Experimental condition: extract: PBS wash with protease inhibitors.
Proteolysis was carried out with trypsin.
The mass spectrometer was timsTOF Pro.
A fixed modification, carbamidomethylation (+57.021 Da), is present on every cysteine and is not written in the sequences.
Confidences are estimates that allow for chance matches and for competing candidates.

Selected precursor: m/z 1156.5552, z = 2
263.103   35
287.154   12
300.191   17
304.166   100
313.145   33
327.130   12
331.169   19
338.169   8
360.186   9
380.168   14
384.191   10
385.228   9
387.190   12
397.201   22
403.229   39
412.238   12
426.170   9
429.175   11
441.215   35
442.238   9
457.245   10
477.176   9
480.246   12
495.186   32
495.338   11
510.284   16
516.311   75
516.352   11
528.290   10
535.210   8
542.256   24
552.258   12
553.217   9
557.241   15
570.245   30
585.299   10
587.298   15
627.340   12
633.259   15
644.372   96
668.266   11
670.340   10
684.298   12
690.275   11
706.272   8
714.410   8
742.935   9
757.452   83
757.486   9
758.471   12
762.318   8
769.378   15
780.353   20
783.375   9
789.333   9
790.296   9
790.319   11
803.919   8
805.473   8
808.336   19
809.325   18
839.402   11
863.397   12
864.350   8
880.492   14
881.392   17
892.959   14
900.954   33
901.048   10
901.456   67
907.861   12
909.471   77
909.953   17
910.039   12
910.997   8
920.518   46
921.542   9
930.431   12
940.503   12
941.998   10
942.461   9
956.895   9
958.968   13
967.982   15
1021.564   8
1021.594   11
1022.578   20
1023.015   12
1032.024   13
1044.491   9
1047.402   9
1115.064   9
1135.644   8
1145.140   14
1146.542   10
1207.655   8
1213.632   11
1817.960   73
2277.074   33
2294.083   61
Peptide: [Formyl]-GFFDPNTQENLTYLQLVER
Estimated confidence: 0.70
Precursor neutral mass: 2311.096 Da
Marked peaks:
| m/z | ion |
|---|---|
| 304.166 | y2+ |
| 327.130 | internal DPN |
| 403.229 | y3+ |
| 477.176 | b4-H2O+ |
| 495.186 | b4+ |
| 516.311 | y4+ |
| 627.340 | y5-NH3+ |
| 644.372 | y5+ |
| 684.298 | internal PNTQEN |
| 706.272 | b6+ |
| 757.452 | y6+ |
| 789.333 | b7-H2O+ |
| 790.296 | b7-NH3+ |
| 803.919 | y13++ |
| 900.954 | y15-NH3++ |
| 901.456 | y15-NH3++ isotope |
| 909.471 | y15++ |
| 920.518 | y7+ |
| 1021.564 | y8+ |
| 1047.402 | b9-NH3+ |
| 1817.960 | y15+ |